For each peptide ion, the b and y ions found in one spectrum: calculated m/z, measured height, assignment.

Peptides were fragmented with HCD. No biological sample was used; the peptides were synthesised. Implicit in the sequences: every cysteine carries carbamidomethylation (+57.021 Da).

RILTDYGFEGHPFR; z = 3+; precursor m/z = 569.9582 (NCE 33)
| 175.12 | 0.170 | = y1,
| 270.19 | 0.010 | = b2,
| 278.65 | 0.110 | = y4²⁺,
| 307.16 | 0.120 | = y5²⁺,
| 322.19 | 0.050 | = y2,
| 371.69 | 0.070 | = y6²⁺,
| 383.28 | 0.060 | = b3,
| 410.22 | 0.050 | = b7²⁺,
| 419.24 | 1.000 | = y3,
| 445.22 | 0.090 | = y7²⁺,
| 473.73 | 0.090 | = y8²⁺,
| 483.76 | 0.010 | = b8²⁺,
| 484.32 | 0.040 | = b4,
| 555.26 | 0.060 | = y9²⁺,
| 556.30 | 0.160 | = y4,
| 599.35 | 0.810 | = b5,
| 613.32 | 0.530 | = y5,
| 645.32 | 0.060 | = b11²⁺,
| 663.30 | 0.010 | = y11²⁺,
| 742.36 | 0.370 | = y6,
| 762.41 | 0.090 | = b6,
| 819.44 | 0.670 | = b7,
| 889.43 | 0.110 | = y7,
| 946.45 | 0.180 | = y8,
| 966.50 | 0.190 | = b8,
| 1095.55 | 0.110 | = b9,
| 1152.57 | 0.240 | = b10

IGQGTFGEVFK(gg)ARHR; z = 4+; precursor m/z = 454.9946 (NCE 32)
| 171.11 | 0.040 | = b2,
| 175.12 | 0.210 | = y1,
| 270.16 | 0.020 | = y4²⁺,
| 299.17 | 0.040 | = b3,
| 312.18 | 0.070 | = y2,
| 343.20 | 0.010 | = y7³⁺,
| 356.19 | 0.020 | = b4,
| 391.23 | 0.090 | = y5²⁺,
| 454.25 | 0.020 | = y10³⁺,
| 457.24 | 0.060 | = b5,
| 464.76 | 0.610 | = y6²⁺,
| 514.30 | 0.650 | = y7²⁺,
| 539.32 | 0.010 | = y4,
| 578.82 | 0.290 | = y8²⁺,
| 607.33 | 1.000 | = y9²⁺,
| 680.87 | 0.230 | = y10²⁺,
| 731.39 | 0.050 | = y11²⁺,
| 759.90 | 0.210 | = y12²⁺,
| 790.37 | 0.010 | = b8

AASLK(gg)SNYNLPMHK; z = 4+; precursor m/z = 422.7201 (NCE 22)
| 143.08 | 0.340 | = b2,
| 147.11 | 0.100 | = y1,
| 230.11 | 0.090 | = b3,
| 256.64 | 0.090 | = y4²⁺,
| 284.17 | 0.100 | = y2,
| 313.18 | 0.040 | = y5²⁺,
| 415.21 | 0.050 | = y3,
| 449.23 | 0.140 | = y10³⁺,
| 451.73 | 0.140 | = y7²⁺,
| 475.24 | 0.040 | = b8²⁺,
| 486.92 | 0.070 | = y11³⁺,
| 508.75 | 0.080 | = y8²⁺,
| 512.26 | 1.000 | = y4,
| 515.93 | 0.990 | = y12³⁺,
| 539.61 | 0.280 | = y13³⁺,
| 552.27 | 0.460 | = y9²⁺,
| 585.34 | 0.050 | = b5,
| 625.35 | 0.140 | = y5,
| 729.88 | 0.070 | = y11²⁺,
| 739.39 | 0.180 | = y6

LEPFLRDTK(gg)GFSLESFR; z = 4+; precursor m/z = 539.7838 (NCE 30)
| 175.12 | 0.100 | = y1,
| 243.13 | 0.550 | = b2,
| 322.19 | 0.050 | = y2,
| 326.18 | 0.040 | = y5²⁺,
| 409.22 | 0.330 | = y3,
| 486.76 | 0.220 | = b8²⁺,
| 538.26 | 0.610 | = y4,
| 540.29 | 0.130 | = b13³⁺,
| 592.81 | 0.040 | = y9²⁺,
| 606.32 | 0.040 | = y14³⁺,
| 638.67 | 1.000 | = y15³⁺,
| 643.33 | 0.060 | = y10²⁺,
| 651.35 | 0.320 | = y5,
| 738.38 | 0.570 | = y6,
| 753.39 | 0.050 | = b12²⁺,
| 778.89 | 0.060 | = y12²⁺,
| 835.44 | 0.360 | = y13²⁺,
| 885.45 | 0.140 | = y7,
| 908.97 | 0.430 | = y14²⁺,
| 942.47 | 0.370 | = y8,
| 972.51 | 0.040 | = b8

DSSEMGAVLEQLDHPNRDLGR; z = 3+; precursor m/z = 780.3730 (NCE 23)
| 203.07 | 0.060 | = b2,
| 290.10 | 0.030 | = b3,
| 345.22 | 0.040 | = y3,
| 414.23 | 0.040 | = y7²⁺,
| 419.14 | 0.170 | = b4,
| 482.76 | 0.110 | = y8²⁺,
| 550.18 | 0.120 | = b5,
| 596.81 | 0.020 | = y10²⁺,
| 607.20 | 0.030 | = b6,
| 660.84 | 0.060 | = y11²⁺,
| 678.24 | 0.070 | = b7,
| 725.36 | 0.170 | = y12²⁺,
| 777.31 | 0.060 | = b8,
| 781.91 | 0.400 | = y13²⁺,
| 831.44 | 0.330 | = y14²⁺,
| 866.96 | 0.170 | = y15²⁺,
| 890.39 | 0.020 | = b9,
| 895.47 | 1.000 | = y16²⁺,
| 960.99 | 0.550 | = y17²⁺,
| 964.51 | 0.040 | = y8,
| 1025.51 | 0.150 | = y18²⁺,
| 1069.03 | 0.130 | = y19²⁺

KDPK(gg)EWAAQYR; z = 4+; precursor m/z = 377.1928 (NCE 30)
| 175.12 | 0.490 | = y1,
| 244.13 | 0.340 | = b2,
| 292.16 | 0.050 | = b4²⁺,
| 300.15 | 0.040 | = b6³⁺,
| 304.66 | 0.050 | = y5²⁺,
| 338.18 | 0.760 | = y2,
| 341.18 | 0.080 | = b3,
| 389.20 | 0.050 | = y8³⁺,
| 449.72 | 0.120 | = b6²⁺,
| 466.24 | 0.970 | = y3,
| 485.24 | 0.110 | = b7²⁺,
| 537.28 | 1.000 | = y4,
| 583.32 | 0.060 | = b4,
| 608.32 | 0.280 | = y5,
| 712.36 | 0.100 | = b5,
| 794.39 | 0.050 | = y6

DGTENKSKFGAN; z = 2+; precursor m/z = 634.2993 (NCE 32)
| 133.06 | 0.800 | = y1,
| 173.06 | 0.260 | = b2,
| 204.10 | 0.290 | = y2,
| 274.10 | 0.500 | = b3,
| 433.23 | 0.280 | = y8²⁺,
| 532.75 | 0.240 | = b10²⁺,
| 548.28 | 0.360 | = y10²⁺,
| 568.27 | 0.500 | = b11²⁺,
| 576.79 | 1.000 | = y11²⁺,
| 623.31 | 0.890 | = y6,
| 732.32 | 0.280 | = b7,
| 751.41 | 0.730 | = y7,
| 865.45 | 0.380 | = y8

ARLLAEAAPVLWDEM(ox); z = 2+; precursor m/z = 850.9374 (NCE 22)
| 166.05 | 0.330 | = y1,
| 228.15 | 0.010 | = b2,
| 295.10 | 0.190 | = y2,
| 410.12 | 0.420 | = y3,
| 447.26 | 0.010 | = b9²⁺,
| 454.31 | 0.080 | = b4,
| 496.80 | 0.030 | = b10²⁺,
| 525.35 | 0.070 | = b5,
| 553.34 | 0.070 | = b11²⁺,
| 596.20 | 0.570 | = y4,
| 646.38 | 0.090 | = b12²⁺,
| 654.39 | 0.110 | = b6,
| 703.89 | 0.080 | = b13²⁺,
| 709.29 | 0.360 | = y5,
| 725.43 | 0.220 | = b7,
| 768.41 | 0.160 | = b14²⁺,
| 796.47 | 1.000 | = b8,
| 808.35 | 0.020 | = y6,
| 893.52 | 0.030 | = b9,
| 905.41 | 0.740 | = y7,
| 976.44 | 0.160 | = y8,
| 992.59 | 0.460 | = b10,
| 1047.48 | 0.060 | = y9,
| 1105.67 | 0.690 | = b11,
| 1176.52 | 0.030 | = y10,
| 1247.56 | 0.030 | = y11,
| 1291.75 | 0.410 | = b12,
| 1406.78 | 0.150 | = b13,
| 1535.82 | 0.100 | = b14

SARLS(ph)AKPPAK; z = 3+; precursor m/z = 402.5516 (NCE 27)
| 147.11 | 0.200 | = y1,
| 206.63 | 0.310 | = y4²⁺,
| 218.15 | 0.040 | = y2,
| 270.68 | 0.030 | = y5²⁺,
| 306.20 | 0.020 | = y6²⁺,
| 315.20 | 0.170 | = y3,
| 412.26 | 1.000 | = y4,
| 446.23 | 0.020 | = b8²⁺,
| 530.27 | 0.090 | = b10²⁺,
| 595.26 | 0.020 | = b5,
| 611.39 | 0.030 | = y6,
| 666.30 | 0.070 | = b6,
| 794.39 | 0.020 | = b7

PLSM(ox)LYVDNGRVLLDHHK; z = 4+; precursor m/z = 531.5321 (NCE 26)
| 147.11 | 0.045 | = y1,
| 211.12 | 0.034 | = y3²⁺,
| 211.14 | 0.079 | = b2,
| 284.17 | 0.056 | = y2,
| 298.18 | 0.022 | = b3,
| 325.17 | 0.011 | = y5²⁺,
| 396.89 | 0.056 | = y10³⁺,
| 421.23 | 0.101 | = y3,
| 435.23 | 0.034 | = y11³⁺,
| 445.21 | 0.281 | = b4,
| 468.26 | 0.101 | = y12³⁺,
| 522.61 | 0.034 | = y13³⁺,
| 536.26 | 0.045 | = y4,
| 537.81 | 0.067 | = y9²⁺,
| 558.30 | 0.686 | = b5,
| 560.31 | 0.034 | = y14³⁺,
| 594.83 | 0.180 | = y10²⁺,
| 609.32 | 0.022 | = y15³⁺,
| 631.81 | 0.022 | = b11²⁺,
| 638.33 | 0.090 | = y16³⁺,
| 649.34 | 0.045 | = y5,
| 652.35 | 1.000 | = y11²⁺,
| 681.35 | 0.045 | = b12²⁺,
| 701.88 | 0.966 | = y12²⁺,
| 721.36 | 0.303 | = b6,
| 737.89 | 0.022 | = b13²⁺,
| 783.41 | 0.202 | = y13²⁺,
| 820.43 | 0.011 | = b7,
| 839.95 | 0.067 | = y14²⁺,
| 851.95 | 0.022 | = b15²⁺,
| 935.45 | 0.034 | = b8

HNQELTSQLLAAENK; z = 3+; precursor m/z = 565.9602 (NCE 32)
| 147.11 | 0.070 | = y1,
| 252.11 | 0.130 | = b2,
| 255.11 | 0.070 | = b4²⁺,
| 261.16 | 0.410 | = y2,
| 311.65 | 0.100 | = b5²⁺,
| 323.18 | 0.050 | = y6²⁺,
| 362.17 | 0.410 | = b6²⁺,
| 379.72 | 0.020 | = y7²⁺,
| 380.17 | 0.110 | = b3,
| 390.20 | 0.120 | = y3,
| 405.69 | 0.030 | = b7²⁺,
| 443.75 | 0.010 | = y8²⁺,
| 461.24 | 0.480 | = y4,
| 469.72 | 0.020 | = b8²⁺,
| 509.21 | 0.530 | = b4,
| 526.26 | 0.110 | = b9²⁺,
| 532.27 | 1.000 | = y5,
| 622.29 | 0.580 | = b5,
| 645.36 | 0.950 | = y6,
| 723.34 | 0.310 | = b6,
| 758.44 | 0.440 | = y7,
| 810.37 | 0.090 | = b7,
| 886.50 | 0.080 | = y8,
| 938.43 | 0.580 | = b8,
| 973.53 | 0.080 | = y9,
| 1051.52 | 0.250 | = b9,
| 1074.58 | 0.040 | = y10,
| 1164.60 | 0.020 | = b10

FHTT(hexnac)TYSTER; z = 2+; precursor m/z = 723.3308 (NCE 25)
| 175.12 | 0.030 | = y1,
| 285.13 | 1.000 | = b2,
| 386.18 | 0.220 | = b3,
| 655.30 | 0.030 | = y5,
| 756.35 | 0.040 | = y6,
| 1060.48 | 0.080 | = y7,
| 1161.53 | 0.380 | = y8

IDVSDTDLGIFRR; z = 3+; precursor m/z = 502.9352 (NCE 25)
| 229.12 | 0.290 | = b2,
| 328.19 | 0.030 | = b3,
| 381.24 | 0.130 | = y6²⁺,
| 489.28 | 0.110 | = y8²⁺,
| 546.79 | 0.120 | = y9²⁺,
| 590.31 | 0.650 | = y10²⁺,
| 639.84 | 1.000 | = y11²⁺,
| 697.36 | 0.820 | = y12²⁺

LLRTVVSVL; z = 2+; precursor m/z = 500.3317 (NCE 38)
| 132.10 | 0.461 | = y1,
| 227.18 | 0.033 | = b2,
| 231.17 | 0.143 | = y2,
| 292.20 | 0.022 | = b5²⁺,
| 383.28 | 0.110 | = b3,
| 385.25 | 0.033 | = b7²⁺,
| 484.32 | 0.088 | = b4,
| 583.39 | 0.363 | = b5,
| 682.46 | 0.352 | = b6,
| 769.49 | 1.000 | = b7,
| 773.49 | 0.033 | = y7,
| 868.56 | 0.165 | = b8,
| 886.57 | 0.022 | = y8